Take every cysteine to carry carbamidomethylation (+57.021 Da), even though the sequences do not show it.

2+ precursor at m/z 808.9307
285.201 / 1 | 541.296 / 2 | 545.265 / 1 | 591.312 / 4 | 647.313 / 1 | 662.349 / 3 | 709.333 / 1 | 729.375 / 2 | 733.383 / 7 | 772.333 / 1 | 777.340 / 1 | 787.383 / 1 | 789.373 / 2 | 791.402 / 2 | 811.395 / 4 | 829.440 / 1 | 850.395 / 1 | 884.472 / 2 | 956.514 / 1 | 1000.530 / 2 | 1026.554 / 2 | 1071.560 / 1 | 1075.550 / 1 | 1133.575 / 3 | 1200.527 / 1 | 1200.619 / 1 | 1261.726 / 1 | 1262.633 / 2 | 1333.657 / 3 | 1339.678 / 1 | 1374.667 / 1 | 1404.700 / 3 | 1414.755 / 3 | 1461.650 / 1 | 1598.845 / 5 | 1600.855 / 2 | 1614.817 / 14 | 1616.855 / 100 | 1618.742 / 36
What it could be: {"VIAAEGEK(+86.04)AASESLR": 0.40}
Peaks accounted for:
541.296 → b6
591.312 → y5
662.349 → y6
733.383 → y7
884.472 → b8
1026.554 → b10
1133.575 → y10
1262.633 → y11
1333.657 → y12
1404.700 → y13
1616.855 → precursor

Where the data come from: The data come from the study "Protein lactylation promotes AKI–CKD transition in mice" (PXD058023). Material from Mus musculus was analysed. The sample: material: kidney. The peptides come from proteins digested with trypsin. The instrument was timsTOF Pro. The software merged each recognised isotope cluster into one peak at charge 1.